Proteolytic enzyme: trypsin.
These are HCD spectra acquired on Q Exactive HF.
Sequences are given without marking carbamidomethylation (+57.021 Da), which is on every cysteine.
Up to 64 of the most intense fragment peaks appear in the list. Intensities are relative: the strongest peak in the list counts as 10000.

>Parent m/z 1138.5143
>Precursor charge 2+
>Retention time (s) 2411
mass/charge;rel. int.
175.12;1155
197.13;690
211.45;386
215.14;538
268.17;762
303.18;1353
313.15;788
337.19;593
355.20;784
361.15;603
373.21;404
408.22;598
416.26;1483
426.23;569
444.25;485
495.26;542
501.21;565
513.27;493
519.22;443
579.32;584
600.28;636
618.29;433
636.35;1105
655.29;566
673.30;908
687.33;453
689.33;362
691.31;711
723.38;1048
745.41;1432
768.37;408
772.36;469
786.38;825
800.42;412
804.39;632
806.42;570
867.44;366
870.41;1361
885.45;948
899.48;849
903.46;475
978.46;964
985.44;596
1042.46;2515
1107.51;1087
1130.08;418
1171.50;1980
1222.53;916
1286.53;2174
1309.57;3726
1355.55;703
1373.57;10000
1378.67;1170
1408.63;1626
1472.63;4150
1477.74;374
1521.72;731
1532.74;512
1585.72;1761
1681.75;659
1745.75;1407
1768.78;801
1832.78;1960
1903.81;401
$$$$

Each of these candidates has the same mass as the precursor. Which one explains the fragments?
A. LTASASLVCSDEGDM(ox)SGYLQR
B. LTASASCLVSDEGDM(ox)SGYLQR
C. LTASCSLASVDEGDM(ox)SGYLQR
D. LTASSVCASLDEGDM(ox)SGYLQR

Candidate B. Looking at matched b and y ions, we get 19 for A, 23 for B, 16 for C and 14 for D.

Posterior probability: 0.99
Ion assignments: 175.12 (y1+), 197.13 (b2-H2O+), 215.14 (b2+), 268.17 (b3-H2O+), 303.18 (y2+), 355.20 (b4-H2O+), 361.15 (int(SCL)), 373.21 (b4+), 416.26 (y3+), 426.23 (b5-H2O+), 444.25 (b5+), 513.27 (b6-H2O+), 579.32 (y4+), 636.35 (y5+), 673.30 (b7-H2O+), 691.31 (b7+), 723.38 (y6+), 786.38 (b8-H2O+), 804.39 (b8+), 806.42 (y7-CH4SO+), 870.41 (y7+), 885.45 (b9-H2O+), 903.46 (b9+), 978.46 (y9-CH4SO+), 985.44 (y8+), 1042.46 (y9+), 1107.51 (y10-CH4SO+), 1171.50 (y10+), 1222.53 (y11-CH4SO+), 1286.53 (y11+), 1309.57 (y12-CH4SO+), 1355.55 (y12-H2O+), 1373.57 (y12+), 1408.63 (y13-CH4SO+), 1472.63 (y13+), 1521.72 (y14-CH4SO+), 1585.72 (y14+), 1681.75 (y15-CH4SO+), 1745.75 (y15+), 1768.78 (y16-CH4SO+), 1832.78 (y16+), 1903.81 (y17+)